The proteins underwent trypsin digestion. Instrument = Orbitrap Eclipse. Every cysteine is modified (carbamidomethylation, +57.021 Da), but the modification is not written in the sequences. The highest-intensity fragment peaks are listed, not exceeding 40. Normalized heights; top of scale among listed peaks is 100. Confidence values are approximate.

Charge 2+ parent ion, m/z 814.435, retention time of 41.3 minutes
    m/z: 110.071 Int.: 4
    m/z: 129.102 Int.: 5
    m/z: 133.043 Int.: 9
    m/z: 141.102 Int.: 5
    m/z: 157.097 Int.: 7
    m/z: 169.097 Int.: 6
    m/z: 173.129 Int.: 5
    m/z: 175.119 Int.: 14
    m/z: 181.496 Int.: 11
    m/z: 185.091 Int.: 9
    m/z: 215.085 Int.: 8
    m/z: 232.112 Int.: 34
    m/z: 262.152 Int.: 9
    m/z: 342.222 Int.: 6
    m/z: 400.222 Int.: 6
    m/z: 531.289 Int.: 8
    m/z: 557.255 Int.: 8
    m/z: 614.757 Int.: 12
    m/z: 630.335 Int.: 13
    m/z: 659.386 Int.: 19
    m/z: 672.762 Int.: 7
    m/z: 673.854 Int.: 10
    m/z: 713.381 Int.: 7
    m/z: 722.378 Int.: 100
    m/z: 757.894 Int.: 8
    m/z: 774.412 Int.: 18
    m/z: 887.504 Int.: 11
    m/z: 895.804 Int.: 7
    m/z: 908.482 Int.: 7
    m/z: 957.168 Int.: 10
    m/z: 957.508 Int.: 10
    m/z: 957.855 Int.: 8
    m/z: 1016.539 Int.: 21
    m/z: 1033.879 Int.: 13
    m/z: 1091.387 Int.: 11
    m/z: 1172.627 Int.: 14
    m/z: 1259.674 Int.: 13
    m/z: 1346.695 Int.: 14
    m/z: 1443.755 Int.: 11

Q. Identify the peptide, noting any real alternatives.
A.
1) LAPSSGVEIDKAEVGR [very high]

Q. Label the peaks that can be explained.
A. 129.102: int GV-CO; 141.102: int AP-CO; 157.097: int GV; 169.097: int AP; 175.119: y1; 185.091: int PS; 531.289: y5; 557.255: int PSSGVE; 630.335: y12(2+); 659.386: y6; 673.854: y13(2+); 713.381: y14-H2O(2+); 722.378: y14(2+); 757.894: y15(2+); 774.412: y7; 887.504: y8; 1016.539: y9; 1172.627: y11; 1259.674: y12; 1346.695: y13; 1443.755: y14

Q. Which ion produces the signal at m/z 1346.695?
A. Peak m/z 1346.695 -> y13: the last 13 residues (SSGVEIDKAEVGR), charge 1+.